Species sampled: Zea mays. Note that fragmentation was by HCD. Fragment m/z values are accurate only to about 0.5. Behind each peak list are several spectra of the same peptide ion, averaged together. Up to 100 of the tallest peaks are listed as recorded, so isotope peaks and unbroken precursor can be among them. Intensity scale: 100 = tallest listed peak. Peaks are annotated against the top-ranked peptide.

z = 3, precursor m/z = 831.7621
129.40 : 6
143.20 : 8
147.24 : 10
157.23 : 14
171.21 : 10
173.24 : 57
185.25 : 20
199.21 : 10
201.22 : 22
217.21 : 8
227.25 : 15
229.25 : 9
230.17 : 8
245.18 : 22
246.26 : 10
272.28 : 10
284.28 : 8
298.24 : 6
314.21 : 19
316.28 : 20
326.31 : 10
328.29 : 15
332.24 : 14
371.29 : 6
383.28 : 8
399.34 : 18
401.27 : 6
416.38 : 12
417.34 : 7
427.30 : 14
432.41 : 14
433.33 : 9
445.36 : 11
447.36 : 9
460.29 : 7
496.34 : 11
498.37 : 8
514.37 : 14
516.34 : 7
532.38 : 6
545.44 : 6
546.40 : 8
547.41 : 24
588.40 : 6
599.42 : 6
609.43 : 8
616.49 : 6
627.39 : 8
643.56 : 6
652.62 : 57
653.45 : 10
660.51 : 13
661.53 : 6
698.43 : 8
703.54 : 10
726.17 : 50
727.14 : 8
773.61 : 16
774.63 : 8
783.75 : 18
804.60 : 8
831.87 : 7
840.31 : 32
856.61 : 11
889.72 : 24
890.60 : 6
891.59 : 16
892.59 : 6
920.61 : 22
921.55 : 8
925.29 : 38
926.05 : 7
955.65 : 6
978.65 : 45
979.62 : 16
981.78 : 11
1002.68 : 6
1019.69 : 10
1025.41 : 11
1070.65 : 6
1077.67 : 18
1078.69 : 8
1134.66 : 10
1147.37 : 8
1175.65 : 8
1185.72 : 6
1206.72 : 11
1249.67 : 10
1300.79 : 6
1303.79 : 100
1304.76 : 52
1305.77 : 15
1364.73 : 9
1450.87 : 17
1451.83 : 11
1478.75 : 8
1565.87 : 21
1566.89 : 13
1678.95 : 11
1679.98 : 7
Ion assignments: 147.24: y1, 173.24: a2, 201.22: b2, 298.24: b3-H2O, 316.28: b3, 399.34: y3-NH3, 416.38: y3, 427.30: b4-H2O, 445.36: b4, 514.37: b5-H2O, 532.38: b5, 545.44: y4, 599.42: y5-NH3, 616.49: y5, 627.39: b6-H2O, 643.56: y12-H2O^2, 652.62: y12^2, 698.43: b7-H2O, 703.54: y6, 726.17: y13^2, 783.75: y14^2, 804.60: y7, 840.31: y15^2, 889.72: y16^2, 891.59: y8, 892.59: y8 13C, 925.29: y17^2, 978.65: y9, 979.62: y9 13C, 981.78: y18^2, 1025.41: y19^2, 1077.67: y10, 1078.69: y10 13C, 1147.37: y21^2, 1206.72: y11, 1303.79: y12, 1304.76: y12 13C, 1450.87: y13, 1451.83: y13 13C, 1565.87: y14, 1566.89: y14 13C, 1678.95: y15, 1679.98: y15 13C
Possible sequences: {"SLDESIAVIDFPEVSSTSAELRK": 0.99}
Modified residues: none | Formula: C108H177N27O40 | Monoisotopic mass: 2492.2646 Da | Explained intensity: 60% | Cleavages seen: 20 of 22 | Stretches of unproven order: S1-L2, L21-R22